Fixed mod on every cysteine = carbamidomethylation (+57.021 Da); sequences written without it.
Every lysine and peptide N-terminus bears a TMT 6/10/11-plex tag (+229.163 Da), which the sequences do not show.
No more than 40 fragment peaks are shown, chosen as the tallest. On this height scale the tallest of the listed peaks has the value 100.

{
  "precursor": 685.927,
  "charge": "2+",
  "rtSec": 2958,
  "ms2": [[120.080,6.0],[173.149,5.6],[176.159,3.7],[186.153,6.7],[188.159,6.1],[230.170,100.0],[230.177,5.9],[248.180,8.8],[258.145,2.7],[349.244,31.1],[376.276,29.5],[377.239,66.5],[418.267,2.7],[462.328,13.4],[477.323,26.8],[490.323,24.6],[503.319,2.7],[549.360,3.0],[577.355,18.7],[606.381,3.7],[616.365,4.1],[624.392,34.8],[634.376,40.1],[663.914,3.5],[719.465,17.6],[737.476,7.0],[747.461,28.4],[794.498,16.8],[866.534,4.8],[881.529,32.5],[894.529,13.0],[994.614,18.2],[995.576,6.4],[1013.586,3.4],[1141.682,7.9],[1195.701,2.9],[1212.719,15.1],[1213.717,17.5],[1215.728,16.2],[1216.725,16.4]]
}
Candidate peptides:
- FISGIFTK	0.99
Chemical formula: C61[13C]8H109N11[15N]2O15 | Calculated mass: 1369.8375 Da | Backbone bonds with an ion: 7 of 7 | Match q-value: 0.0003 | Protein: Arf-GAP with GTPase, ANK repeat and PH domain-containing protein 2 (Agap2, Q8CGU4) | Residues: 341-348 | Taxon: Rattus norvegicus
Peaks accounted for:
  230.17 whole tag
  377.24 b1
  634.38 b4
  624.39 y3
  881.53 y6
  349.24 a1
  376.28 y1
  747.46 b5
  477.32 y2
  490.32 b2
  577.36 b3
  994.61 y7
  719.47 y4-18
  794.50 y5
  462.33 a2
  894.53 b6
  737.48 y4
  995.58 b7
  120.08 imm(F)
  866.53 a6
  616.37 b4-18
  606.38 y3-18
  549.36 a3
  258.15 int. ISG

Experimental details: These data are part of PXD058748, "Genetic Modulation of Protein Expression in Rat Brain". The sample originates from Rattus norvegicus. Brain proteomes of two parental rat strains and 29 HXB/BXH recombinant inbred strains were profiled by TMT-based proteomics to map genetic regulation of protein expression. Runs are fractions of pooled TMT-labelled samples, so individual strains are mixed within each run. Sample conditions: material: whole brain. The protease used was trypsin. Spectra were acquired by HCD fragmentation; the instrument was Orbitrap Fusion.